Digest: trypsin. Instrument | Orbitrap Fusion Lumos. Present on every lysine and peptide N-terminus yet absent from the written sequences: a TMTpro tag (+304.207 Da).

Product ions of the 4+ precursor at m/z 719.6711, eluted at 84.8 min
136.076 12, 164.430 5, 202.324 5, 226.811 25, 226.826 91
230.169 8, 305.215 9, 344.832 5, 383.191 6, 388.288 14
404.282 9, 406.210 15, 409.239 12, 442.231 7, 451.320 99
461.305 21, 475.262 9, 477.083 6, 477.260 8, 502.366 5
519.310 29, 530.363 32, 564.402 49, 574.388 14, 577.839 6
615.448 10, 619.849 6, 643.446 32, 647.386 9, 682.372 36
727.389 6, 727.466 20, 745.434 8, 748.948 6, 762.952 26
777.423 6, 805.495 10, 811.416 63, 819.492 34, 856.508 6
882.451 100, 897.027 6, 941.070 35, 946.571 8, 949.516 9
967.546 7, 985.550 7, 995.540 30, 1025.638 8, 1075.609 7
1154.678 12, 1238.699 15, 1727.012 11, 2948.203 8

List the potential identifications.
#1 VDYEAIPKLPGVEEYIK (prob. 0.99)

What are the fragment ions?
mz,ion
136.08,Imm-Y
305.22,whole tag
383.19,PGVE internal
404.28,b1+
451.32,y1+
502.37,PK-CO internal
519.31,b2+
530.36,PK internal
564.40,y2+
619.85,y8++
643.45,IPK internal
682.37,b3+
727.47,y3+
762.95,b8++
811.42,b4+
819.49,b9++
856.51,y4+
882.45,b5+
941.07,y11++
967.55,y5-H2O+
985.55,y5+
995.54,b6+
1238.70,y8+